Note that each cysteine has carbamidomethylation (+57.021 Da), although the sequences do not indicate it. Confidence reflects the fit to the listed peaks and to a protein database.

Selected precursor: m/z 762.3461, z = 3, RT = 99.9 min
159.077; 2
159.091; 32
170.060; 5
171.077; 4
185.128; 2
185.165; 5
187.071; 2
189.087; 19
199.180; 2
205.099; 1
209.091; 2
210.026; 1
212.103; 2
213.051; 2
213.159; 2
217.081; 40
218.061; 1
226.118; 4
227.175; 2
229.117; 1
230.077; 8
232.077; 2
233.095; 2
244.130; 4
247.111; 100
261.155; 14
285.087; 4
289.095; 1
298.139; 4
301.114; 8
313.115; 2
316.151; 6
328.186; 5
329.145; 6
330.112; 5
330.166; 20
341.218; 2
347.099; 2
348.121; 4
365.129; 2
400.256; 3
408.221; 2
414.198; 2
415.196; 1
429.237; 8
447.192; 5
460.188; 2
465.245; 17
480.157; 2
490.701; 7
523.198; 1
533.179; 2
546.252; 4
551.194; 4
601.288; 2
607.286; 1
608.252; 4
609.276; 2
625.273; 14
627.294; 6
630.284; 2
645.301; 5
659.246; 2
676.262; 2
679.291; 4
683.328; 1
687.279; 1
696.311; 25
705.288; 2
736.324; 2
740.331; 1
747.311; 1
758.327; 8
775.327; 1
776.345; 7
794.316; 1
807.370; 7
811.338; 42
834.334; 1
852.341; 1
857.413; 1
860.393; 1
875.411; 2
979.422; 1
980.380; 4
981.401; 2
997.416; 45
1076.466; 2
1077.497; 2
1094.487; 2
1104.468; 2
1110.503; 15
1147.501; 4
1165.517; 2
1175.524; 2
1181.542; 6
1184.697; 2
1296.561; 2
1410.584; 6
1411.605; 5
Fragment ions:
159.077: DA-CO internal
159.091: immonium W
185.128: AL internal
185.165: IV-CO internal
187.071: DA internal
189.087: a2
205.099: TM-CO internal
213.159: IV internal
217.081: b2
230.077: ND internal
233.095: TM internal
244.130: y2-NH3
261.155: y2
289.095: ACG internal
298.139: VDT-H2O internal
301.114: NDA internal
316.151: VDT internal
328.186: IVD internal
329.145: VND internal
330.112: DTM-H2O internal
330.166: b3
347.099: DAC internal
348.121: DTM internal
365.129: CGF internal
408.221: y3
414.198: NDAL internal
415.196: LWD internal
429.237: b4
447.192: VDTM internal
460.188: MVND internal
465.245: y4
490.701: y8-NH3²⁺
533.179: WDAC internal
608.252: y5-NH3
625.273: y5
627.294: b6-H2O
645.301: b6
679.291: y6-NH3
696.311: y6
758.327: b7-H2O
776.345: b7
794.316: y7-NH3
811.338: y7
857.413: b8-H2O
875.411: b8
979.422: y8-H2O
980.380: y8-NH3
997.416: y8
1104.468: b10
1110.503: y9
1175.524: b11
1181.542: y10
1296.561: y11
1410.584: y12
Peptide candidates: {"SEIVDTMVNDALWDACGFNK": "50%", "SELVDTMVNDALWDACGFNK": "50%"}
The sequence fits with Ile and with Leu.

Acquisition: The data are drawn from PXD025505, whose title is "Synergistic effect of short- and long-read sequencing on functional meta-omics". Sample conditions: organism: human gut metagenome; material: feces; clinical group: healthy; extract: protein fraction from sequential DNA/RNA/protein extraction, in-gel tryptic digest. The peptides result from digestion with trypsin. Measurements were performed with Q Exactive HF as the instrument.